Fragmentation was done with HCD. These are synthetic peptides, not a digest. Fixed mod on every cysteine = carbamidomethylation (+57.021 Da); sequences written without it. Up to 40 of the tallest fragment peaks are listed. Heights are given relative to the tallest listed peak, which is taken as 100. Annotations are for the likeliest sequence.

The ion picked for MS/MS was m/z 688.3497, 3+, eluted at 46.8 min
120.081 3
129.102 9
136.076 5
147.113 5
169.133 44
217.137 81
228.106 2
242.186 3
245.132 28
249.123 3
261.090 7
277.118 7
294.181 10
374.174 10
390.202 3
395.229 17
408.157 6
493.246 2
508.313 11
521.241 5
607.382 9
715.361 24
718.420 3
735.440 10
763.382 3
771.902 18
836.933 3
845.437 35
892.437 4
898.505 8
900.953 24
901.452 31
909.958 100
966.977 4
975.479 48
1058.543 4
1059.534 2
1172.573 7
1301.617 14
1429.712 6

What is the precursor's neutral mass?
2062.027 Da; that is (m/z − 1.00728) times 3.

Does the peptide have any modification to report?
None.

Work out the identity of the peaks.
147.113 = y1 | 294.181 = y2 | 395.229 = y3 | 508.313 = y4 | 607.382 = y5 | 735.440 = y6 | 898.505 = y7 | 1058.543 = y8 | 1172.573 = y9 | 1301.617 = y10 | 1429.712 = y11 | 715.361 = y11 2+ | 771.902 = y12 2+ | 845.437 = y13 2+ | 909.958 = y14 2+ | 975.479 = y15 2+ | 245.132 = b2 | 374.174 = b3 | 521.241 = b4 | 129.102 = y1-H2O | 718.420 = y6-NH3 | 900.953 = y14-H2O 2+ | 901.452 = y14-NH3 2+ | 217.137 = a2 | 493.246 = a4 | 242.186 = int. IK | 249.123 = int. TF | 261.090 = int. ME | 277.118 = int. EF | 390.202 = int. EFI | 408.157 = int. MEF | 120.081 = imm. F | 136.076 = imm. Y

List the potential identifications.
IMEFIKENCYQVLTFK - 99%

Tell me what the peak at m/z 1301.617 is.
Ion y10 is the peak at m/z 1301.617: the last 10 residues (ENCYQVLTFK), charge 1+.

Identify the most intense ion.
The ion at m/z 909.958 is y14 2+, corresponding to the last 14 residues (EFIKENCYQVLTFK), charge 2+.

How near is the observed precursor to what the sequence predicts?
Calc. m/z 688.3495, error +0.2 ppm.